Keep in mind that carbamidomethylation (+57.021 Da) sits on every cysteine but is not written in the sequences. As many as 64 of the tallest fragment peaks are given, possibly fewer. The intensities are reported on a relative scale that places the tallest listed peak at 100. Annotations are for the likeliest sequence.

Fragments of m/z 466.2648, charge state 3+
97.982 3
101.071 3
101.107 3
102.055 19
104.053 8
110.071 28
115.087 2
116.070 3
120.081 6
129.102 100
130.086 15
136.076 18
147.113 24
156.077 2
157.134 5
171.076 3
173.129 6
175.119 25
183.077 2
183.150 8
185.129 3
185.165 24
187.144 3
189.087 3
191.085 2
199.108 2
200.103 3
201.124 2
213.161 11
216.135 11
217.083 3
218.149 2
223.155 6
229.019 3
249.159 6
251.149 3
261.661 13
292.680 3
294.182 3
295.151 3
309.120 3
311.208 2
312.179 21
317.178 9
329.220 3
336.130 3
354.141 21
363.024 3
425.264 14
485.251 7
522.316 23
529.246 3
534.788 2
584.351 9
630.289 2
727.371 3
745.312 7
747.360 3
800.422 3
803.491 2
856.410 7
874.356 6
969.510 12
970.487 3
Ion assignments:
| m/z | ion |
|---|---|
| 147.113 | y1 |
| 727.371 | y6 |
| 856.410 | y7 |
| 969.510 | y8 |
| 485.251 | y8²⁺ |
| 534.788 | y9²⁺ |
| 216.135 | b2 |
| 329.220 | b3 |
| 129.102 | y1-H2O |
| 130.086 | y1-NH3 |
| 199.108 | b2-NH3 |
| 311.208 | b3-H2O |
| 101.107 | K immonium |
| 102.055 | E immonium |
| 110.071 | H immonium |
Peptide candidates:
1. SKLVLEENHSIK (confidence 0.99)
Mods: none
Molecular formula: C61H105N17O20
Monoisotopic mass: 1395.7722 Da
Precursor error: +0.3 ppm
Explained intensity: 42%
Stretches of unproven order: S1-K2, E7-I11

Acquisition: Organism of origin: Caenorhabditis elegans. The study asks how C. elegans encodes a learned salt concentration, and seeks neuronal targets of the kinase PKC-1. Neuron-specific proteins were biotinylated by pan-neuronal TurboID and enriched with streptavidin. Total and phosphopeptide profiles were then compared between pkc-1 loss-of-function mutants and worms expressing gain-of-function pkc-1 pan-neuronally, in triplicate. Conditions of this sample: material: whole animals, neuronal proteins labelled by TurboID; genotype: pan-neuronal pkc-1(A160E) gain of function; pan-neuronal TurboID; time: young adult; extract: streptavidin-enriched proteins, total peptides. Protease used: trypsin. Acquisition details: instrument Q Exactive HF, fragmentation HCD.